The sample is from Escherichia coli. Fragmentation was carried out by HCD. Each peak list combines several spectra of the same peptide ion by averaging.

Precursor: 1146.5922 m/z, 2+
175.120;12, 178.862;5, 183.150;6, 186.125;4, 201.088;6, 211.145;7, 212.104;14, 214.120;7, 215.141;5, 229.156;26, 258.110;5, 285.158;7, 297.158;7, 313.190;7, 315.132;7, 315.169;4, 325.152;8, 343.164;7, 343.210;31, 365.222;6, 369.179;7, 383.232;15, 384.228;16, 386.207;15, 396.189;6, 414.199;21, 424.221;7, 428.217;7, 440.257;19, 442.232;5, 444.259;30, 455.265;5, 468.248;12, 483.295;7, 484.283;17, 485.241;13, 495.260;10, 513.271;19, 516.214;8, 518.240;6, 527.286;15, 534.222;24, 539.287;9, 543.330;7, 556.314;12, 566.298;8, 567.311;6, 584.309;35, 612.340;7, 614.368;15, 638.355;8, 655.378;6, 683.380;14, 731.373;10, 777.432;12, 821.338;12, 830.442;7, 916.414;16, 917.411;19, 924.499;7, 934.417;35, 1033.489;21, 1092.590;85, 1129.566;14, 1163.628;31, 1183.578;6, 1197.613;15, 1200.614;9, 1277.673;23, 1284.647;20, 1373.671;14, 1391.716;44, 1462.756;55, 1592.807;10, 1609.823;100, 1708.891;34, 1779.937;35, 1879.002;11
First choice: AEGGVVAVFANNAPAFYAVTPAR
Confidence: near certain, 99%
Not ruled out: none in contention
Elemental formula: C105H158N28O30
Explained intensity: 62%
Cleavages seen: 19 of 22
Taxon: Escherichia coli
Residues the ladder does not order: A1-E2, P14-A15, P21-A22
What each peak is: 1609.82 y15, 1092.59 y10, 1462.76 y14, 1391.72 y13, 584.31 b7, 1779.94 y17, 1708.89 y16, 343.21 y3, 1163.63 y11, 444.26 y4, 1277.67 y12, 414.20 b5, 513.27 b6, 614.37 y6, 386.21 a5, 1129.57 b12, 683.38 b8, 556.31 a7, 175.12 y1, 777.43 y7, 1879.00 y18, 495.26 b6-H2O, 1592.81 y15-NH3, 1200.61 b13, 566.30 b7-H2O, 315.13 b4, 313.19 internal-GGVV, 543.33 y5, 343.16 internal-EGGV, 924.50 y8, 830.44 b9, 214.12 internal-GGV, 655.38 a8, 1183.58 b13-NH3, 396.19 b5-H2O, 201.09 b2, 567.31 b7-H2O 13C, 258.11 b3